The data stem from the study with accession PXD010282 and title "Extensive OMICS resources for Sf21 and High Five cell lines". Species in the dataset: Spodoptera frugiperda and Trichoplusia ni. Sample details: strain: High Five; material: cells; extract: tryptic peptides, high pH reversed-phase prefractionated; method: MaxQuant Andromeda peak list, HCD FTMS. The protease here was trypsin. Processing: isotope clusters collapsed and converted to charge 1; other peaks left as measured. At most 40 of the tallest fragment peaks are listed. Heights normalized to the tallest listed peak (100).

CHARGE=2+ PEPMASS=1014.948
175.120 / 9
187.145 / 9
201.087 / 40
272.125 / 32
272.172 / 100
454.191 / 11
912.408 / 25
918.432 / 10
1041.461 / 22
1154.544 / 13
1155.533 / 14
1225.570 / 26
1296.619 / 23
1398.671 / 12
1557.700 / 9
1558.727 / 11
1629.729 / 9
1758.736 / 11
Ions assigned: 201.09 is b2 | 272.13 is b3 | 454.19 is b5-H2O | 912.41 is y7 | 1041.46 is y8 | 1154.54 is y9 | 1225.57 is y10 | 1296.62 is y11 | 1557.70 is y13
Proposed peptides:
1. EAAEAC(+57.02)TAALELDENYMK (strong, 90%)
Calculated monoisotopic mass: 2027.8816 Da